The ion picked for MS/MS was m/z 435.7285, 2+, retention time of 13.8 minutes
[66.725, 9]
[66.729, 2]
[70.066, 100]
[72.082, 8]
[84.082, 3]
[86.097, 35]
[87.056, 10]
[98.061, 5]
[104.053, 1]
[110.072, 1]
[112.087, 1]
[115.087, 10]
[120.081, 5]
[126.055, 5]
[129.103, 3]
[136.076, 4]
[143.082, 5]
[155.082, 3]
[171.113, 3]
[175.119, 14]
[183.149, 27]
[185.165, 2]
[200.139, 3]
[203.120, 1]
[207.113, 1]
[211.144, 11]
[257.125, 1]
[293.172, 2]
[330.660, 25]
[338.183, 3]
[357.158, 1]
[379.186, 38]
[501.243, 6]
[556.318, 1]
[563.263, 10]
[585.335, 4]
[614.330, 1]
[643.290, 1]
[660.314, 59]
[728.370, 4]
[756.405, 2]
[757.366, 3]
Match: LPPGMAER
ID confidence: probable
Modified residues: none; Molecular formula: C37H63N11O11S; Precursor mass error: -0.5 ppm; Bonds covered: 4 of 7; Source protein: Protease DO family protein (MXAN_0934, Q1DDS8); Position in protein: 103-110; Organism: Myxococcus xanthus; Neutral mass: 869.442 Da
Ion assignments:
[66.725, 9] = ?
[66.729, 2] = ?
[70.066, 100] = P immonium
[72.082, 8] = ?
[84.082, 3] = ?
[86.097, 35] = L/I immonium
[87.056, 10] = ?
[98.061, 5] = ?
[104.053, 1] = M immonium
[110.072, 1] = ?
[112.087, 1] = R-17 immonium
[115.087, 10] = ?
[120.081, 5] = ?
[126.055, 5] = ?
[129.103, 3] = ?
[136.076, 4] = ?
[143.082, 5] = ?
[155.082, 3] = int. PG
[171.113, 3] = ?
[175.119, 14] = y1
[183.149, 27] = a2
[185.165, 2] = ?
[200.139, 3] = ?
[203.120, 1] = ?
[207.113, 1] = ?
[211.144, 11] = b2
[257.125, 1] = ?
[293.172, 2] = ?
[330.660, 25] = y6^2
[338.183, 3] = ?
[357.158, 1] = int. PGMA
[379.186, 38] = y7^2
[501.243, 6] = ?
[556.318, 1] = ?
[563.263, 10] = y5
[585.335, 4] = ?
[614.330, 1] = ?
[643.290, 1] = y6-17
[660.314, 59] = y6
[728.370, 4] = ?
[756.405, 2] = ?
[757.366, 3] = y7
Apparently also in the isolation window: AANIYYR, charge 2, m/z 435.73; its peaks: b2 143.082, b3 257.125, y2 338.183, y3 501.243, y4 614.330, y5 728.370

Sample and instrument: The material is from Myxococcus xanthus DK 1622. Sample details: strain: DK1622 derivative. The protease used was trypsin. Spectra were acquired on Q Exactive.